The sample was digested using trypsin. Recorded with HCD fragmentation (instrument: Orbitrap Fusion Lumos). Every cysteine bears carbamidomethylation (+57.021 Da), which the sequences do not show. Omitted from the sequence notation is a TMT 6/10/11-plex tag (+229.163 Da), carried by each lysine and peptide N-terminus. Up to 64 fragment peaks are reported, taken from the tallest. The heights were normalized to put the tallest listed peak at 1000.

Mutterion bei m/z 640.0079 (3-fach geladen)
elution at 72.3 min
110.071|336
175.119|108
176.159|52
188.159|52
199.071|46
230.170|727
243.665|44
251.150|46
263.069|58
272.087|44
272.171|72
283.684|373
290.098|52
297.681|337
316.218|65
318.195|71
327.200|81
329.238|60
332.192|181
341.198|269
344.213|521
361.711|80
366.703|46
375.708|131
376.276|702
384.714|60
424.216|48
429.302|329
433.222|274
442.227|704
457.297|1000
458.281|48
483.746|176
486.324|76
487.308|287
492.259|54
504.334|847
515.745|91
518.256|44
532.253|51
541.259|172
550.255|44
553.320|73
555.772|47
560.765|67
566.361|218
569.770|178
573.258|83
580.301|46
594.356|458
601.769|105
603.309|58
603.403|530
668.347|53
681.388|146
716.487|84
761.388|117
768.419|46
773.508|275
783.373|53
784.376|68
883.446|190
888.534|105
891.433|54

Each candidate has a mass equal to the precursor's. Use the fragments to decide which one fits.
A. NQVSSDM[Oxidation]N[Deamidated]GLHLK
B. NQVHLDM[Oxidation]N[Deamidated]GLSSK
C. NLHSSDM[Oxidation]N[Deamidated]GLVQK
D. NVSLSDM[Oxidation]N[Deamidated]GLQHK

C, NLHSSDM[Oxidation]N[Deamidated]GLVQK. Matched b and y ions per candidate: 2 for A, 2 for B, 19 for C and 2 for D.

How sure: confident
Interpreted peaks:
376.276	y1
504.334	y2
603.403	y3
716.487	y4
773.508	y5
888.534	y6
344.213	b1
457.297	b2
594.356	b3
297.681	b3(2+)
681.388	b4
341.198	b4(2+)
768.419	b5
384.714	b5(2+)
883.446	b6
442.227	b6(2+)
515.745	b7(2+)
573.258	b8(2+)
601.769	b9(2+)
486.324	y2-H2O
487.308	y2-NH3
332.192	b4-H2O(2+)
375.708	b5-H2O(2+)
433.222	b6-H2O(2+)
316.218	a1
429.302	a2
566.361	a3
251.150	int(LH)
263.069	int(DM[Oxidation])
272.087	int(SSD-H2O)
290.098	int(SSD)
110.071	imm. H
230.170	intact tag